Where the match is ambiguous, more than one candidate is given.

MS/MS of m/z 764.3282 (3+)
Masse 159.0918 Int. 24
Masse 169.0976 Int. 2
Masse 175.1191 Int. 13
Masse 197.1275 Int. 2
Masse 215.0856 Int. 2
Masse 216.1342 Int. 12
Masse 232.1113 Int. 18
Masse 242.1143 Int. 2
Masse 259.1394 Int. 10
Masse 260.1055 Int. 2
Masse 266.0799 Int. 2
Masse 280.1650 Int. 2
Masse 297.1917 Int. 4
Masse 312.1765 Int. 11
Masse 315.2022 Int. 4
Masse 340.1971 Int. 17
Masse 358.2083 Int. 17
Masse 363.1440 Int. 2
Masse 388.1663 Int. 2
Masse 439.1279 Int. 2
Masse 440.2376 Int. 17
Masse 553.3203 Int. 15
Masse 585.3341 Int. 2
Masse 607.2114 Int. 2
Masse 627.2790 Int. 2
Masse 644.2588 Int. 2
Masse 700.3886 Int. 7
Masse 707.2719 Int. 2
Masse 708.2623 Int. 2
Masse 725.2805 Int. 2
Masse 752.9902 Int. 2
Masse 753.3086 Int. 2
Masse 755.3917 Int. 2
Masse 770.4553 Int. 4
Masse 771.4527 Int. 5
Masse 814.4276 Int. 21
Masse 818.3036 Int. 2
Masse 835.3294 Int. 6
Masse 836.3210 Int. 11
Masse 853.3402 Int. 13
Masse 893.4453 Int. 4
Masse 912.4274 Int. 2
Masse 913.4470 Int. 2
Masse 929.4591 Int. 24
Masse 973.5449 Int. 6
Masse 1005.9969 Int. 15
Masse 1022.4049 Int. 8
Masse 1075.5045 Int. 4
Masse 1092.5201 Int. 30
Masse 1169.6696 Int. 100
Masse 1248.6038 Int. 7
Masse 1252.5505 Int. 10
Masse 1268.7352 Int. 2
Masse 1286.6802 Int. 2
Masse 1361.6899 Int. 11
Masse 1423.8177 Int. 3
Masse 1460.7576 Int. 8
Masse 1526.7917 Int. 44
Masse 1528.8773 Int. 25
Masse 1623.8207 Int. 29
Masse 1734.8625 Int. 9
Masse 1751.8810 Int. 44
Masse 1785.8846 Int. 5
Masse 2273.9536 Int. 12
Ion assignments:
- 1092.5201: y8
- 929.4591: y7
- 159.0918: imm. W
- 814.4276: y6
- 440.2376: y3
- 553.3203: y4
- 853.3402: b7
- 175.1191: y1
- 312.1765: y2
- 836.3210: b7-NH3
- 1252.5505: y9
- 1022.4049: b8-NH3
- 700.3886: y5
- 835.3294: b7-H2O
- 1075.5045: y8-NH3
- 725.2805: b6
- 439.1279: internal C(+57.02)YD
- 912.4274: y7-NH3
- 707.2719: b6-H2O
- 607.2114: b5-NH3
- 363.1440: b6^2
- 708.2623: b6-NH3
Top hit: QNHEDTQWC(+57.02)YDNFIQHR (confidence 0.99)
Modifications: carbamidomethylation on C9; Formula: C98H135N31O32S; Precursor error: +0.8 ppm; Matched intensity: 34%; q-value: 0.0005; Precursor neutral mass: 2289.963 Da; Order not shown by the fragments: Q1-T6

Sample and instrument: Organism(s): Nematostella vectensis. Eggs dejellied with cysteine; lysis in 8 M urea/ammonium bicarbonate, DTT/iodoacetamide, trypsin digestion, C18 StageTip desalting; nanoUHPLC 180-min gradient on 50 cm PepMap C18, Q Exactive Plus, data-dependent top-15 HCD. The proteins underwent trypsin digestion. Charge deconvolution was applied to those fragments whose charge was readable.